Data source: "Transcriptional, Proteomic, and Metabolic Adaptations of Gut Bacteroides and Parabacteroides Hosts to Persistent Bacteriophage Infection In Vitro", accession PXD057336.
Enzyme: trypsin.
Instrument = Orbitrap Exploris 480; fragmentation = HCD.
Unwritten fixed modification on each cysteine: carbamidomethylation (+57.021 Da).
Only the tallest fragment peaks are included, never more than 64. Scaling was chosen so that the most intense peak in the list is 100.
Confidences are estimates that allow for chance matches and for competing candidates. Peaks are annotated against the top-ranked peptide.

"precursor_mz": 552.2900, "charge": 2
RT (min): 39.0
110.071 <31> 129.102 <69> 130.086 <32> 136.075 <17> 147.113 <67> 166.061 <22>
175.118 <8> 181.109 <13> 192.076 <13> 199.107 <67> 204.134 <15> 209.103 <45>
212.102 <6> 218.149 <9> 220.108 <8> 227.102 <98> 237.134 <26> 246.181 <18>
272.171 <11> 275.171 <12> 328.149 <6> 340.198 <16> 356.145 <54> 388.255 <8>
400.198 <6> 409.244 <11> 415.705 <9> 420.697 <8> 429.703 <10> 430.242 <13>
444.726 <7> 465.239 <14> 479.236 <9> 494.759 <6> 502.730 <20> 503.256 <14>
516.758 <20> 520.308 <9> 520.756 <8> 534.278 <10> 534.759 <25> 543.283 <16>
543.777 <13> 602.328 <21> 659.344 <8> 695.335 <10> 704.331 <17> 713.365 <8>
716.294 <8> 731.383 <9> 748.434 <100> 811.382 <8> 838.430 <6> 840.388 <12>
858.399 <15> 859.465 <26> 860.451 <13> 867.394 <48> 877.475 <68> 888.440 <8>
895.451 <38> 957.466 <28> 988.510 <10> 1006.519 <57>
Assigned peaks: y1 at 147.113, y2 at 246.181, y3 at 409.244, y6 at 748.434, y7 at 877.475, y8 at 1006.519, b2 at 227.102, b3 at 356.145, b6 at 695.335, b7 at 858.399, b7 2+ at 429.703, b8 at 957.466, b8 2+ at 479.236, y1-H2O at 129.102, y1-NH3 at 130.086, y4-NH3 at 520.308, y7-H2O at 859.465, y7-NH3 at 860.451, y8-H2O at 988.510, y8-H2O 2+ at 494.759, b7-H2O at 840.388, b7-H2O 2+ at 420.697, a2 at 199.107, a3 at 328.149, parent-H2O 2+ at 543.283, parent-NH3 2+ at 543.777, internal-PN at 212.102, internal-PNK at 340.198, internal-PNKYV at 602.328, immonium Y at 136.075
Leading candidate: PEEPNKYVK
Est. probability: 99%
Modifications: none; Chemical formula: C50H78N12O16; Mass error: -0.4 ppm; Intensity explained: 63%; Cleavages seen: 6 of 8; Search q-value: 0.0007; Order taken from the database: P4-K6